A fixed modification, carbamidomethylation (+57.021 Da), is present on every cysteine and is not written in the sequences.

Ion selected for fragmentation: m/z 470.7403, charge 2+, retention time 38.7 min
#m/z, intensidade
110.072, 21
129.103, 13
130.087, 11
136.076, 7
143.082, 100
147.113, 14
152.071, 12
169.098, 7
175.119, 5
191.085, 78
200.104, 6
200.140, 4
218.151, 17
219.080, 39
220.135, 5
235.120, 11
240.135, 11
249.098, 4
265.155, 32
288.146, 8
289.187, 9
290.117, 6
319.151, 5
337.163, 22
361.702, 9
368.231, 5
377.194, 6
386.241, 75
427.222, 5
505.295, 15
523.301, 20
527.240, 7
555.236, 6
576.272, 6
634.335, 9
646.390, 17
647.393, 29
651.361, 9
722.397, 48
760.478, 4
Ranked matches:
1) SMAQHPAAK (0.99)
Modified residues: none | Molecular formula: C39H65N13O12S | Mass error: +6.8 ppm | Intensity explained: 79% | Bond coverage: 8 of 8 | Protein: Phosphoenolpyruvate carboxykinase, cytosolic [GTP] (PCK1, P35558) | Position in protein: 499-507 | Protein's organism: Homo sapiens | Observed mass: 939.466 Da | Order taken from the database: none
Marked peaks:
  147.113 y1+ +K
  218.151 y2+ +A
  289.187 y3+ +A
  386.241 y4+ +P
  523.301 y5+ +H
  651.361 y6+ +Q
  722.397 y7+ +A
  361.702 y7++
  427.222 y8++ +M
  219.080 b2+ +SM
  290.117 b3+ +A
  555.236 b5+ +QH
  129.103 y1-H2O+
  130.087 y1-NH3+
  200.140 y2-H2O+
  368.231 y4-H2O+
  634.335 y6-NH3+
  191.085 a2+
  527.240 a5+
  143.082 AA internal
  169.098 PA internal
  200.104 AQ internal
  235.120 HP internal
  240.135 PAA internal
  337.163 AQH internal
  377.194 HPAA internal
  110.072 Imm-H

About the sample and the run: Sampled organism(s): Homo sapiens. The proteins were cleaved with trypsin. Instrument: Q Exactive (fragmentation by HCD).